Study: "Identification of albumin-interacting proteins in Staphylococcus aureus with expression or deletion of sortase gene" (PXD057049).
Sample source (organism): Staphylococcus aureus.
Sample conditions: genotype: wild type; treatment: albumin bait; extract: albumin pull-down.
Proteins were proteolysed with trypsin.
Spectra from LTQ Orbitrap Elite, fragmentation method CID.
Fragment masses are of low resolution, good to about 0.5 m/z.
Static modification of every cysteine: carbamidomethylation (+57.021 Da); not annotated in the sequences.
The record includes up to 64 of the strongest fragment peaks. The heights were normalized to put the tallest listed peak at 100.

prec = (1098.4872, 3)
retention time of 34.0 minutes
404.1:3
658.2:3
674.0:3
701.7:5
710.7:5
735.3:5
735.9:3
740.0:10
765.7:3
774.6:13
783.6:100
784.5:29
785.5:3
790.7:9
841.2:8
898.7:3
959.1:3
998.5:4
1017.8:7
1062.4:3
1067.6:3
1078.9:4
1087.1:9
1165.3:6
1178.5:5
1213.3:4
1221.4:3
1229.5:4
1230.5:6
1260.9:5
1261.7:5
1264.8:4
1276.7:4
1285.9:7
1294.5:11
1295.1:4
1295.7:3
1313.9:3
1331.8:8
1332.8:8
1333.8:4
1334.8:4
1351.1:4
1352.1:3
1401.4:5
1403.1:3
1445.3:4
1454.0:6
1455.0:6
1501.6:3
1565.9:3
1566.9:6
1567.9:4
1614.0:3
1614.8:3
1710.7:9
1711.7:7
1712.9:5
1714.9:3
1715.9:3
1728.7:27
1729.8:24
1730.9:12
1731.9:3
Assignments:
m/z 1260.9: y10
m/z 1331.8: y11 +A
m/z 1565.9: y13 +PH
m/z 783.6: y13^2+
m/z 841.2: y14^2+ +D
m/z 898.7: y15^2+ +D
m/z 1165.3: y19^2+
m/z 1294.5: y21^2+ +EE
m/z 1401.4: y23^2+ +TL
m/z 1728.7: b14
m/z 1017.8: b17^2+ +PHA
m/z 774.6: y13-H2O^2+
m/z 1710.7: b14-H2O
m/z 1711.7: b14-H2O 13C
m/z 1729.8: b14 13C
Proposed sequence: EYEATLEECCAK(+14.02)DDPHACYSTVFDKLK, 0.30 or EYEATLEE(+14.02)CCAKDDPHACYSTVFDKLK, 0.25 or EYEATLEECCAKD(+14.02)DPHACYSTVFDKLK, 0.20 or EYEATLEECCAKDD(+14.02)PHACYSTVFDKLK, 0.05 or another sequence or form, 0.20
These differ only in where the modification sits.
From protein: Albumin (ALB, P02769)
Location: 375-401
Protein's organism: Bos taurus
Neutral mass: 3292.440 Da